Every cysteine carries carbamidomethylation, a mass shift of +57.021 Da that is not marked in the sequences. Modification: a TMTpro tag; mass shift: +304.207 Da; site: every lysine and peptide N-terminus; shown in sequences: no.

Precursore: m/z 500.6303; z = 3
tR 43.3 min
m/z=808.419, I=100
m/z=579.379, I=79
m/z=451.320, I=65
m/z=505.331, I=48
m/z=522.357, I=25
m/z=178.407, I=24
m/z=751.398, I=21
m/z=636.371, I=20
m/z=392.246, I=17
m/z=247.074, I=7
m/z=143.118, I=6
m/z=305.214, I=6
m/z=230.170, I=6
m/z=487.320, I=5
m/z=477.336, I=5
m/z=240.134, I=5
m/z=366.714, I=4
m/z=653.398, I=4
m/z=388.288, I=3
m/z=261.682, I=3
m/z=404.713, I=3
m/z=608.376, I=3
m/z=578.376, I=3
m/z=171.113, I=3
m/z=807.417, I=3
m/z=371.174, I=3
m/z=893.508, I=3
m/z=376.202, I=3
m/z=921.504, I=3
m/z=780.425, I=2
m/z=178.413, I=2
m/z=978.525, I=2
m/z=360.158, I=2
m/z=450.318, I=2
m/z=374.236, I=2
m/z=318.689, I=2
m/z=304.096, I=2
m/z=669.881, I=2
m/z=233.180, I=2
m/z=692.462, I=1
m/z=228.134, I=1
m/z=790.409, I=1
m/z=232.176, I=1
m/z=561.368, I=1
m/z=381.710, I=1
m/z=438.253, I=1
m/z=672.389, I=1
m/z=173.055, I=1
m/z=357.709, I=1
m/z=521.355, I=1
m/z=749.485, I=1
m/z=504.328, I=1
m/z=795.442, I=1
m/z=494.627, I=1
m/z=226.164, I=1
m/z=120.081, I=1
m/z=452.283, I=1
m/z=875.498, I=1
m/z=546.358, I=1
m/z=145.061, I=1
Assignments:
ion	m/z
y1 +K	451.320
y1++	226.164
y2 +A	522.357
y2++	261.682
y3 +G	579.379
y4 +L	692.462
y5 +G	749.485
b1 +S	392.246
b2 +L	505.331
b3 +M	636.371
b4 +D	751.398
b5 +G	808.419
b6 +L	921.504
b7 +G	978.525
y3-H2O	561.368
b2-H2O	487.320
b5-H2O	790.409
a2	477.336
a3	608.376
a5	780.425
a6	893.508
precursor-H2O+++	494.627
int GL-CO	143.118
int DG-CO	145.061
int GL	171.113
int DG	173.055
int GLG	228.134
int MD	247.074
int MDG	304.096
int LMD	360.158
whole tag	305.214
Top candidate: SLMDGLGAK (confidence 99%)
Theoretical neutral mass: 1498.8674 Da; Error: +1.1 ppm; Matched intensity: 83%; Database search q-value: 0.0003; Taxon: Homo sapiens; Measured neutral mass: 1498.869 Da

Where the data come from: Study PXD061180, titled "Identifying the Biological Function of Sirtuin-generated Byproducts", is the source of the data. Species sampled: Homo sapiens. Digestion: trypsin. Tandem mass spectra were obtained on Orbitrap Fusion Lumos by means of HCD fragmentation.